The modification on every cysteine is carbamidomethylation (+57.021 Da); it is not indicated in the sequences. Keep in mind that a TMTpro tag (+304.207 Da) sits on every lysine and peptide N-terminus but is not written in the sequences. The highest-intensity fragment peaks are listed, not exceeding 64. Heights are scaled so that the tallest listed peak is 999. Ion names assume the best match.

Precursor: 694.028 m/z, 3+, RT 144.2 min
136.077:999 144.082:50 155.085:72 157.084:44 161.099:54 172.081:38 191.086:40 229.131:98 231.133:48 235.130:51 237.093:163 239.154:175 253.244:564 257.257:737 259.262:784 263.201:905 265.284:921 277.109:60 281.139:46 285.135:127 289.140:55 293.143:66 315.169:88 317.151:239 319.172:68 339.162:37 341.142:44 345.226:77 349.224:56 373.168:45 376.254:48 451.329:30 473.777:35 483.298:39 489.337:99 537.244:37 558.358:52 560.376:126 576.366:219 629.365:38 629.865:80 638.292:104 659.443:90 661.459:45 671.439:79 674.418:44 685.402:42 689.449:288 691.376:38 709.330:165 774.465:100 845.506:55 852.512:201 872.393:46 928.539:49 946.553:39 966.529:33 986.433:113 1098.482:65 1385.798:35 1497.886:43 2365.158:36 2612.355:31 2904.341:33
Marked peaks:
136.077  imm(Y)
689.449  b4
576.366  b3
852.512  b5
709.330  y7
986.433  y9
638.292  y6
489.337  b2
671.439  b4-H2O
319.172  y3
558.358  b3-H2O
376.254  b1
872.393  y8
661.459  a4
537.244  y5
Leading candidate: ALSIYLENYATSMGSR, probability 99%
Formula: C85[13C]7H147N21[15N]2O29S; Cleavages seen: 11 of 15; Stretches of unproven order: L6-E7, S12-M13, G14-R16

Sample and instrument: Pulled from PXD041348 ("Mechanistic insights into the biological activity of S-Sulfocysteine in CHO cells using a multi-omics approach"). The sample comes from Cricetulus griseus. Proteins were digested with trypsin. Instrument: timsTOF Pro.